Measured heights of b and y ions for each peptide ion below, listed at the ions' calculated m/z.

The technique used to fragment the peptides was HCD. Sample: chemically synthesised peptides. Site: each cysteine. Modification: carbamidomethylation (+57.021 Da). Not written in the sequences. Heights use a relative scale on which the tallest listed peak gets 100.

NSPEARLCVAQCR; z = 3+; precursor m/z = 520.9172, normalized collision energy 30
175.119 ... 3% <y1>; 202.082 ... 9% <b2>; 267.626 ... 1% <y4^2+>
299.135 ... 1% <b3>; 335.150 ... 1% <y2>; 463.208 ... 4% <y3>
514.253 ... 1% <b9^2+>; 531.768 ... 2% <y8^2+>; 534.245 ... 7% <y4>
567.287 ... 25% <y9^2+>; 631.808 ... 27% <y10^2+>; 633.314 ... 3% <y5>
680.335 ... 100% <y11^2+>; 723.851 ... 5% <y12^2+>; 793.344 ... 1% <y6>
906.428 ... 1% <y7>

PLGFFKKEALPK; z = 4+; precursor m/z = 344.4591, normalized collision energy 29
122.586 ... 8% <y2^2+>; 147.113 ... 33% <y1>; 179.128 ... 1% <y3^2+>
211.144 ... 18% <b2>; 214.647 ... 1% <y4^2+>; 244.166 ... 100% <y2>
268.166 ... 18% <b3>; 316.516 ... 1% <b8^3+>; 320.867 ... 1% <y8^3+>
340.196 ... 4% <b9^3+>; 343.216 ... 1% <y6^2+>; 357.250 ... 5% <y3>
369.890 ... 2% <y9^3+>; 377.890 ... 2% <b10^3+>; 388.897 ... 3% <y10^3+>
407.263 ... 6% <y7^2+>; 409.750 ... 3% <b7^2+>; 410.241 ... 2% <b11^3+>
415.234 ... 11% <b4>; 426.592 ... 3% <y11^3+>; 428.287 ... 4% <y4>
474.271 ... 3% <b8^2+>; 480.797 ... 10% <y8^2+>; 509.790 ... 9% <b9^2+>
554.332 ... 3% <y9^2+>; 557.329 ... 4% <y5>; 562.302 ... 2% <b5>
566.332 ... 2% <b10^2+>; 582.842 ... 16% <y10^2+>; 685.424 ... 5% <y6>
813.519 ... 2% <y7>; 818.492 ... 1% <b7>; 947.535 ... 1% <b8>
960.588 ... 1% <y8>; 1018.572 ... 1% <b9>

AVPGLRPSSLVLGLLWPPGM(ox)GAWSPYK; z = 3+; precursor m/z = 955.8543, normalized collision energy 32
147.113 ... 6% <y1>; 171.113 ... 7% <b2>; 268.166 ... 3% <b3>
310.176 ... 3% <y2>; 407.229 ... 13% <y3>; 438.271 ... 1% <b5>
489.790 ... 8% <b10^2+>; 494.261 ... 8% <y4>; 539.324 ... 75% <b11^2+>
555.258 ... 8% <y10^2+>; 594.372 ... 4% <b6>; 595.866 ... 36% <b12^2+>
603.784 ... 100% <y11^2+>; 624.377 ... 53% <b13^2+>; 680.340 ... 4% <y5>
680.919 ... 18% <b14^2+>; 696.824 ... 7% <y12^2+>; 737.461 ... 3% <b15^2+>
830.501 ... 21% <b16^2+>; 865.489 ... 2% <b9>; 879.027 ... 3% <b17^2+>
978.573 ... 6% <b10>; 1012.456 ... 5% <y9>; 1077.641 ... 19% <b11>
1109.508 ... 15% <y10>; 1190.726 ... 7% <b12>; 1206.561 ... 87% <y11>
1247.747 ... 16% <b13>; 1360.831 ... 10% <b14>; 1392.641 ... 14% <y12>
1473.915 ... 18% <b15>; 1505.725 ... 1% <y13>; 1659.995 ... 15% <b16>